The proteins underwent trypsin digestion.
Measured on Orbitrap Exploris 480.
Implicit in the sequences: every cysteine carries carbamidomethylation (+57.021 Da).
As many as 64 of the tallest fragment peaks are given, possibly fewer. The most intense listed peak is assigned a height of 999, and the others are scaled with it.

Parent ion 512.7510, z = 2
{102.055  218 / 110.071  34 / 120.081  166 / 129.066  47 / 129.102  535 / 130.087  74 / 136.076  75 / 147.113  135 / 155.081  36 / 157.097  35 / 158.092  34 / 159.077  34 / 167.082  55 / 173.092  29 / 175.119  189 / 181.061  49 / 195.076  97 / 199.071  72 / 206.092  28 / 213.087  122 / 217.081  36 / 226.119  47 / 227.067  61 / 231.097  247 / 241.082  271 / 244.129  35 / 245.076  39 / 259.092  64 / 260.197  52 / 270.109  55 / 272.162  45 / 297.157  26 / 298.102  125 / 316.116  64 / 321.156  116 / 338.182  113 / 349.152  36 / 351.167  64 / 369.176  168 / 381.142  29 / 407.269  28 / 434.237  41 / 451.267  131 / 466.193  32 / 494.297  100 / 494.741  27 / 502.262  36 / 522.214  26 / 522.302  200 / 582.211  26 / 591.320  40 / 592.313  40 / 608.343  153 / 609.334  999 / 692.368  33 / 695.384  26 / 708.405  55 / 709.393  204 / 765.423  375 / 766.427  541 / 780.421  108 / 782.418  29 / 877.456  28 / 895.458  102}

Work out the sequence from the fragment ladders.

Precursor m/z 512.7510, charge 2+, neutral mass 1023.487 Da.

y-ion ladder, read starting at the C-terminus, from H2O plus a proton (19.018):
y1 147.113: +128.095 = K
y2 260.197: +113.084 = L/I
y3 407.269: +147.072 = F
y4 494.297: +87.028 = S
y5 608.343: +114.046 = N
y6 709.393: +101.050 = T
y7 780.421: +71.028 = A
y8 895.458: +115.037 = D
The last y ion falls 129.04 short of MH+, which corresponds to E

b ions in order from the N-terminus, measured from a proton (1.007):
b2 245.076: +244.069 = a mass that would fit D + E, or M(+15.99) + P
b3 316.116: +71.040 = A

The matched peptide is EDATNSFLK, calculated mass 1023.487 Da. Telling L from I takes more than these masses.

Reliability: almost certain, 99%
What each peak is:
ion	m/z
y1	147.113
y2	260.197
y3	407.269
y4	494.297
y5	608.343
y6	709.393
y7	780.421
y8	895.458
b2	245.076
b3	316.116
y1-H2O	129.102
y1-NH3	130.087
y5-NH3	591.320
y6-NH3	692.368
y8-H2O	877.456
b2-H2O	227.067
b3-H2O	298.102
a1	102.055
a2	217.081
internal NSF	349.152
immonium F	120.081
Likely also present: EEGVSALYR/2 at m/z 512.26, with y1 175.119, b2 259.092, y2 338.182, y3 451.267, y4 522.302, y5 609.334, y6 708.405, y7 765.423